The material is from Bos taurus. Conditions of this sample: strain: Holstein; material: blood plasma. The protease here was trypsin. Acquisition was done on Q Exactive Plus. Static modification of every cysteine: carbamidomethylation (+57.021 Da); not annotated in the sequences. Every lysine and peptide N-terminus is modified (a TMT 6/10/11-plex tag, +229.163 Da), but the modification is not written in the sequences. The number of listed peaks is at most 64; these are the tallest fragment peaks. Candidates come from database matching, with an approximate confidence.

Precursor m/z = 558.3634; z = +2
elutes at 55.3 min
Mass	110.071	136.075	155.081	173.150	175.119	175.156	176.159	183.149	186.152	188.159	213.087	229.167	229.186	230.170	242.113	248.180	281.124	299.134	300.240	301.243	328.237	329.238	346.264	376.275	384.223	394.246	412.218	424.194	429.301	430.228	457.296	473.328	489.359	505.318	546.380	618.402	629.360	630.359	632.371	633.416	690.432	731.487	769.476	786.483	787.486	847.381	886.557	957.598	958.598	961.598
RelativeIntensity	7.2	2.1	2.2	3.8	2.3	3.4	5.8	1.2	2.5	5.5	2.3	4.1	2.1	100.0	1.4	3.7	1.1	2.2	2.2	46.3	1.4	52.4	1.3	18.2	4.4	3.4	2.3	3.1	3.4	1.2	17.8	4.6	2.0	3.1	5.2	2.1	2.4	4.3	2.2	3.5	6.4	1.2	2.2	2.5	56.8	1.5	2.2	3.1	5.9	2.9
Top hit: VPGSGLK [0.99]
Formula: C45[13C]8H92N10[15N]2O13
Monoisotopic mass: 1114.7116 Da
Precursor mass error: +0.6 ppm
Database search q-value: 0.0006
Organism: Bos taurus
Measured neutral mass: 1114.712 Da
Peak labels: 230.170: whole tag; 787.486: y6+; 329.238: b1+; 301.243: a1+; 376.275: y1+; 690.432: y5+; 546.380: y3+; 633.416: y4+; 394.246: y6++; 412.218: internal PGSGL; 769.476: y6-H2O+; 155.081: internal PG; 299.134: internal PGSG; 489.359: y2+; 242.113: internal PGS